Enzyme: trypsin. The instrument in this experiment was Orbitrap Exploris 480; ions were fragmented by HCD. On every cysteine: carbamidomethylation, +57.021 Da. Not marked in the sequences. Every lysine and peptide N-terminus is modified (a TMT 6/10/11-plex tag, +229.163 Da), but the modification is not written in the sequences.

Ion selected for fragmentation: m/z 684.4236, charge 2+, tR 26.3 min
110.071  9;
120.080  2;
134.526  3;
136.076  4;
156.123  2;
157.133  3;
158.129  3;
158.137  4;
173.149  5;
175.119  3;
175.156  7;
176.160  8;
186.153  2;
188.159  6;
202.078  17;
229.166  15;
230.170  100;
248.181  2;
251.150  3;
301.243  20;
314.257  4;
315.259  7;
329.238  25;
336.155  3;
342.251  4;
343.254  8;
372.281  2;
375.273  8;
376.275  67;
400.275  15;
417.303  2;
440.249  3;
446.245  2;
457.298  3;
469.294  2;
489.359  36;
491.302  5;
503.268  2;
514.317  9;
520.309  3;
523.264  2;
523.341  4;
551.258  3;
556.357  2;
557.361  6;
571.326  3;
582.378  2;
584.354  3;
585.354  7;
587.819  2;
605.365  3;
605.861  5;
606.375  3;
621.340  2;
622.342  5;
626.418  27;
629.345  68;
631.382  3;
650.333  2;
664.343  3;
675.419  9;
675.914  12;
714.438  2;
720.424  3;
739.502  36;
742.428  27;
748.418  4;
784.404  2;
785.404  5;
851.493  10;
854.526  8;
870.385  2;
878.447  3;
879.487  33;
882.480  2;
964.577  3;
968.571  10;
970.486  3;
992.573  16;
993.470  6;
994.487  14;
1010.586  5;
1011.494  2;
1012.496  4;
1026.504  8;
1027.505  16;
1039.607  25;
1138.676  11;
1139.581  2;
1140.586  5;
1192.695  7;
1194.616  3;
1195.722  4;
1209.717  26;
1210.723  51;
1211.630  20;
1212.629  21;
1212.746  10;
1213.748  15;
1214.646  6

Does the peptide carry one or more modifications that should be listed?
None to report.

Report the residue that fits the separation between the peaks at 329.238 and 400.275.
Gap: 71.037 | Match: alanine (A) | Residue mass: 71.037

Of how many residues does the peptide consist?
8 amino acid residues.

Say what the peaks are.
  376.275 y_1 +K
  489.359 y_2 +L
  626.418 y_3 +H
  739.502 y_4 +L
  854.526 y_5 +D
  968.571 y_6 +N
  1039.607 y_7 +A
  520.309 y_7 2+
  329.238 b_1 +V
  400.275 b_2 +A
  514.317 b_3 +N
  629.345 b_4 +D
  742.428 b_5 +L
  879.487 b_6 +H
  440.249 b_6 2+
  992.573 b_7 +L
  301.243 a_1
  372.281 a_2
  714.438 a_5
  851.493 a_6
  964.577 a_7
  675.419 precursor-H2O 2+
  675.914 precursor-NH3 2+
  251.150 LH internal
  110.071 immonium H
  230.170 whole tag

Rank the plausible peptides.
VANDLHLK
Conf.: 0.99

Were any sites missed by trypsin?
Missed sites: 0.

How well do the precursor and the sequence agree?
Referenced to the computed m/z of 684.4242, the error is -0.9 ppm.

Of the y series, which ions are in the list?
y1, y2, y3, y4, y5, y6 and y7.